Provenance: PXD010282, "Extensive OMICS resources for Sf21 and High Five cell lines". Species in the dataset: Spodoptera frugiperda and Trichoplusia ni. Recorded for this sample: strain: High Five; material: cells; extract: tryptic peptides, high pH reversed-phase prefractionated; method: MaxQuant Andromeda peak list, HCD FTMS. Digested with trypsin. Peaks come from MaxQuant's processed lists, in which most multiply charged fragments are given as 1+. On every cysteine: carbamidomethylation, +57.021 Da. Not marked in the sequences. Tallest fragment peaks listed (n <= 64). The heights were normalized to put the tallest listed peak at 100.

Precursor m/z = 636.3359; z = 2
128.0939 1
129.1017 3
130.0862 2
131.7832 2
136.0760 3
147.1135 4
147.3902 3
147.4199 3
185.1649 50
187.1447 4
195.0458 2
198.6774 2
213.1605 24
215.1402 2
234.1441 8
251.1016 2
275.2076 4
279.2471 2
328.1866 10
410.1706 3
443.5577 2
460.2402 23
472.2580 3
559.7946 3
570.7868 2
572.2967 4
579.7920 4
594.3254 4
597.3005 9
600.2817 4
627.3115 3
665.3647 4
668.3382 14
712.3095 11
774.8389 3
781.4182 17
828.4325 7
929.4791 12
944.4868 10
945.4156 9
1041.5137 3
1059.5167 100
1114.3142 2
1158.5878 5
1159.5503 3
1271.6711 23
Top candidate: LVDYLAHPESK
Confidence: secure
Mods: none | Explained intensity: 75% | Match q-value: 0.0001 | Measured neutral mass: 1270.657 Da | Order taken from the database: P8-E9
Assigned peaks: {"147.1135": "y1", "234.1441": "y2", "460.2402": "y4", "597.3005": "y5", "668.3382": "y6", "781.4182": "y7", "944.4868": "y8", "1059.5167": "y9", "1158.5878": "y10", "579.7920": "y10++", "213.1605": "b2", "328.1866": "b3", "129.1017": "y1-H2O", "130.0862": "y1-NH3", "1041.5137": "y9-H2O", "570.7868": "y10-H2O++", "185.1649": "a2", "1271.6711": "parent", "136.0760": "Imm-Y"}